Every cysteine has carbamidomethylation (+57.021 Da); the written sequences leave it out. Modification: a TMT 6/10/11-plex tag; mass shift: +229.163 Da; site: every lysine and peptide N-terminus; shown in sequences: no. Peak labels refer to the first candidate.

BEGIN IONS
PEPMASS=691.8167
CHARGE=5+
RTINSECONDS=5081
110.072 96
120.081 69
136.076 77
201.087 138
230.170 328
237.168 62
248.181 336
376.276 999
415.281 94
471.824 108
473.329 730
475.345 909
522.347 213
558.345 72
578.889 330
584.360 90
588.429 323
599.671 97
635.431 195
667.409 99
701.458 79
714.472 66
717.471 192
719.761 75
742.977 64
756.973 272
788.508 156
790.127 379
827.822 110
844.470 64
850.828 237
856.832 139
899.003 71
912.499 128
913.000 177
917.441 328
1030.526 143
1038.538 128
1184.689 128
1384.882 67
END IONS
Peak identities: [(376.276, "y1 +K"), (475.345, "y2 +V"), (588.429, "y3 +L"), (717.471, "y4 +E"), (788.508, "y5 +A"), (415.281, "b3++ +LKE"), (471.824, "b4++ +L"), (522.347, "b5++ +T"), (578.889, "b6++ +L"), (635.431, "b7++ +L"), (1384.882, "b8 +D"), (756.973, "b9++ +Q"), (719.761, "b14+++"), (1184.689, "b16++ +PN"), (790.127, "b16+++"), (827.822, "b17+++ +I"), (856.832, "b18+++ +S"), (201.087, "int AE"), (136.076, "imm. Y"), (230.170, "whole tag")]
Best match: LKELTLLDQPYIRDPNISVAELVK (99%)
Mods: only the fixed ones | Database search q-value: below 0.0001 | Protein: Elongation factor Ts (tsf, Q31K58) | Species: Synechococcus elongatus

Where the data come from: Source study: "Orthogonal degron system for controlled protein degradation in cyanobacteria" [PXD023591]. Sample origin: Synechococcus elongatus PCC 7942 = FACHB-805. Conditions of this sample: strain: PCC 7942; method: TMT labelling, nanoLC-MS/MS Q Exactive HF-X, HCD DDA; mixed conditions: uninduced, 2 h induced, 4 h induced degron system (3 replicates each). The digest was prepared with trypsin.